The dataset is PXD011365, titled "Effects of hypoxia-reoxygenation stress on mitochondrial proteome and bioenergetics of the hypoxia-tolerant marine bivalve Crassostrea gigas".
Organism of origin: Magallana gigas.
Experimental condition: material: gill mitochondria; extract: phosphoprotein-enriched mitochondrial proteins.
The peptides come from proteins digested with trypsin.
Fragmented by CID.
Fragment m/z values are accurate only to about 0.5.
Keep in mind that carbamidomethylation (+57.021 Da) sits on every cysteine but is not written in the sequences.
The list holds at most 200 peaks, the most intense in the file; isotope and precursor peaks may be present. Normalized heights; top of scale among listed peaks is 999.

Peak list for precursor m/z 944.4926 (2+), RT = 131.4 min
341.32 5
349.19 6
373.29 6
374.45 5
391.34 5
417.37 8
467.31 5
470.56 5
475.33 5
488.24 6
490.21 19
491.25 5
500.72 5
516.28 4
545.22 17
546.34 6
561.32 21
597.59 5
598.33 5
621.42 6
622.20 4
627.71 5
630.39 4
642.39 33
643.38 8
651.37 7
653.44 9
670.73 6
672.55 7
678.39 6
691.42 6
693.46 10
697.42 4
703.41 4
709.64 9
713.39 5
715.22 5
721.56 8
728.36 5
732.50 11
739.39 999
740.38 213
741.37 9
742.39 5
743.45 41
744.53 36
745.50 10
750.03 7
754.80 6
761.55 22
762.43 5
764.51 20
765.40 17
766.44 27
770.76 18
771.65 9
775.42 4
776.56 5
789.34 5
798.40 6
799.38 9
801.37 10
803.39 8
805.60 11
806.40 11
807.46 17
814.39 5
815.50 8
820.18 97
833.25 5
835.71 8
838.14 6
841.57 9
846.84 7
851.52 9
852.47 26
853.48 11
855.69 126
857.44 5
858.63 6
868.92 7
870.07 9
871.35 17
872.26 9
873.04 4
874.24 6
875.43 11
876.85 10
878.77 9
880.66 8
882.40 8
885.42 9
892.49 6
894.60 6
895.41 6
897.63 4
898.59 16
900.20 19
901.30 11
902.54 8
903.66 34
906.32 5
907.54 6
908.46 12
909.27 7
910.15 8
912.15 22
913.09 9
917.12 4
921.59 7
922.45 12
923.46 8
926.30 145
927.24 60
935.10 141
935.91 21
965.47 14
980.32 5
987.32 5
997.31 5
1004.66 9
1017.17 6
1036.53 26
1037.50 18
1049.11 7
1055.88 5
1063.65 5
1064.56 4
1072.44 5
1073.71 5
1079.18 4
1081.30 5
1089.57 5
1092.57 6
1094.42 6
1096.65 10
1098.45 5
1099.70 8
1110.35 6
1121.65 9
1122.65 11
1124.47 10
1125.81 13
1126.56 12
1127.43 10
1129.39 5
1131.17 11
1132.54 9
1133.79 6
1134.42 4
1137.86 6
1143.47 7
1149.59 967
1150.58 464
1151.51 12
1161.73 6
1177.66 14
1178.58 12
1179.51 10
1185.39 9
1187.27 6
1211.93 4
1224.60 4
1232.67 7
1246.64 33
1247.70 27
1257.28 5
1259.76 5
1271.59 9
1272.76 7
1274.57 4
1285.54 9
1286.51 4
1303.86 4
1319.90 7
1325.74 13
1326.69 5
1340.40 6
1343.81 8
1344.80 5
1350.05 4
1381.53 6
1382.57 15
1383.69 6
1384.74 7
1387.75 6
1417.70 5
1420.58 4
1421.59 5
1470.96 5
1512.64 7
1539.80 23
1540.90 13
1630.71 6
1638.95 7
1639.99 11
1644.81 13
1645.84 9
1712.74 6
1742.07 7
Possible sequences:
#1 SRPYLFSNALPPPVVAC (almost certain, 99%)
Calculated monoisotopic mass: 1886.9713 Da; Mass error: -0.3 ppm; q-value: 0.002; Observed mass: 1886.971 Da; Specificity: one end was not made by the enzyme; Residues the ladder does not order: S1-A9, P12-V14
Marked peaks:
* 739.39 = y7
* 1149.59 = b10
* 1150.58 = b10 13C
* 740.38 = y7 13C
* 935.10 = precursor-H2O++
* 855.69 = b16++
* 820.18 = b15++
* 642.39 = y6
* 1246.64 = b11
* 1247.70 = b11 13C
* 852.47 = y8
* 1036.53 = b9
* 1539.80 = b14
* 761.55 = b14-H2O++
* 1037.50 = b9 13C
* 1540.90 = b14 13C
* 853.48 = y8 13C
* 643.38 = y6 13C